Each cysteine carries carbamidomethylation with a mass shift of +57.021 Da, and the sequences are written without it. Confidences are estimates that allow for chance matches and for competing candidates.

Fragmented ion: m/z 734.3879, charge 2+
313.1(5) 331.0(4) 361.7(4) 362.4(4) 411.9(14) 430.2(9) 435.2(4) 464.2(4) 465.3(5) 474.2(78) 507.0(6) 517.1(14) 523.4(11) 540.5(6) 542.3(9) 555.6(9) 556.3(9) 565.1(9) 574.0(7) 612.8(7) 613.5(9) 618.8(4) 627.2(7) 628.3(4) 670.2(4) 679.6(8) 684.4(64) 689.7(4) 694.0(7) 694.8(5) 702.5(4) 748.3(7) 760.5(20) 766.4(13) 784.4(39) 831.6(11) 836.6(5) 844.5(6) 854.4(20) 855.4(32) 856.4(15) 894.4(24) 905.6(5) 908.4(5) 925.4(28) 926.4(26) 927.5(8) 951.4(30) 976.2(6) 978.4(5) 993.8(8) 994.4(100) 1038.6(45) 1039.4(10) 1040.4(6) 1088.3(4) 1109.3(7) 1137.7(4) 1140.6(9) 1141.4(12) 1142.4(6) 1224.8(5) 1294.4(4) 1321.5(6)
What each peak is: {"y4": 474.2, "y6": 684.4, "y8": 894.4, "y9": 951.4, "y10": 1038.6, "y11": 1137.7, "y12": 1224.8, "y12 2+": 612.8, "b4": 331.0, "b5": 430.2, "b6": 517.1, "b7": 574.0, "b9": 784.4, "b11": 994.4, "b14": 1321.5, "b4-H2O": 313.1, "b7-H2O": 556.3, "b9-H2O": 766.4, "y10 isotope": 1039.4}
First choice: [Formyl]-SGASVSGPIPLPTEK
Estimated confidence: highly likely, 90%
Molecular formula: C64H106N16O23
Mass error: -0.3 ppm
Order not fixed by the main ion series: S1-A3, P8-I9, P10-L11, P12-E14

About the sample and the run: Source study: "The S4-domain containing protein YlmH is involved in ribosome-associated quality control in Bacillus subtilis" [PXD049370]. The sample is from Bacillus subtilis subsp. subtilis str. 168. The sample: strain: 168; material: cells; medium: LB; extract: anti-FLAG affinity pull-down, in-gel tryptic digest. Digested with trypsin. Which instrument? Q Exactive Plus. Fragments were measured at unit resolution, so match them within 0.5 m/z.